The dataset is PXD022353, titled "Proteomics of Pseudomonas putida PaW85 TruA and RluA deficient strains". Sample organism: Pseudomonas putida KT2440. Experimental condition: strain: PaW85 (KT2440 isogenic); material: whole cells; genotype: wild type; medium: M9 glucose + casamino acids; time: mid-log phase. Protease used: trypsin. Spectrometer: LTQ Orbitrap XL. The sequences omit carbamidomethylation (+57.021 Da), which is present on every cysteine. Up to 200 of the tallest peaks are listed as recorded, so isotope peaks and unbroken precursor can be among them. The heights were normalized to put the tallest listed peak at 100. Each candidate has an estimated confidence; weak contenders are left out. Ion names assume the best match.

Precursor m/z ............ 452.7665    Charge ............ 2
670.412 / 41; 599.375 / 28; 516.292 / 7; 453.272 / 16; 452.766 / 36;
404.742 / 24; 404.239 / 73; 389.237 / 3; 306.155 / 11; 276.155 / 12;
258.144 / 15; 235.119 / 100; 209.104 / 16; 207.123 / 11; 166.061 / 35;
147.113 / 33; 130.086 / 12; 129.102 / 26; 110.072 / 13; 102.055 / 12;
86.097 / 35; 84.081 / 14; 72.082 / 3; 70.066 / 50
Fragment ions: 235.119 (b2) | 404.239 (y7++) | 70.066 (imm. P) | 670.412 (y6) | 452.766 (parent++) | 86.097 (imm. L/I) | 147.113 (y1) | 599.375 (y5) | 129.102 (y1-H2O) | 404.742 (y7++ iso1) | 453.272 (int. PLIE) | 209.104 (int. HA) | 258.144 (y2-H2O) | 84.081 (imm. K-NH3) | 110.072 (imm. H) | 130.086 (y1-NH3) | 102.055 (imm. E) | 276.155 (y2) | 306.155 (b3) | 207.123 (a2) | 516.292 (b5) | 389.237 (y3)
Putative peptide: PHAPLIEK
Assignment confidence: 50%
Also possible: PHAPLLEK (50%)
The sequence fits with Ile and with Leu.
Neutral mass: 903.518 Da